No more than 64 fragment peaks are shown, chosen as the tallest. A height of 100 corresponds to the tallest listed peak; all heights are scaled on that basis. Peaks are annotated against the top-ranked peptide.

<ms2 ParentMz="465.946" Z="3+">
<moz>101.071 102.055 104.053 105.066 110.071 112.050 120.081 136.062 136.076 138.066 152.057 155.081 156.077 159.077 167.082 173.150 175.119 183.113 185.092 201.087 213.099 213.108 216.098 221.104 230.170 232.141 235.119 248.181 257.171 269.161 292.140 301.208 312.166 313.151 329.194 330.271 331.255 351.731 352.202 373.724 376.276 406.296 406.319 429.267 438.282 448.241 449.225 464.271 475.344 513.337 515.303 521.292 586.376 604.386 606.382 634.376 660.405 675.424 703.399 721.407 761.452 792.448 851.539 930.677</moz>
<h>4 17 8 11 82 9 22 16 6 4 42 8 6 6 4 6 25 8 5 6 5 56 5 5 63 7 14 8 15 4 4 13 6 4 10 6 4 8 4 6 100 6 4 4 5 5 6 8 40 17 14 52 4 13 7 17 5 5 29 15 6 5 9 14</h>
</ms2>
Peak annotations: 102.055 = imm E; 136.076 = imm Y; 230.170 = cleaved tag; 301.208 = b1+; 376.276 = y1+; 464.271 = b2+; 475.344 = y2+; 586.376 = y3-H2O+; 604.386 = y3+; 675.424 = y4+; 703.399 = b5-H2O+; 721.407 = b5+; 792.448 = b6+
Ranked matches: {"[+229.1629]-AYSVAAEVK[+229.1629]": 0.55, "[+229.1629]-AYSVAEAVK[+229.1629]": 0.15}
Precursor neutral mass: 1394.816 Da

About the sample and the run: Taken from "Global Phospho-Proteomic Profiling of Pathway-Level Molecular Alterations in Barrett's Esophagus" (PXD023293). The material is from Homo sapiens. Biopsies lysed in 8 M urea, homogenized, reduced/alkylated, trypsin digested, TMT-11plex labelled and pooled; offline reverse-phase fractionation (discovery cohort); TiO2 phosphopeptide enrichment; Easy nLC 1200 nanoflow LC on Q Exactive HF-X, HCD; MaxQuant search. The peptides come from proteins digested with trypsin. Data were collected on Q Exactive HF-X. Note that fragments of known charge are reported as if singly charged.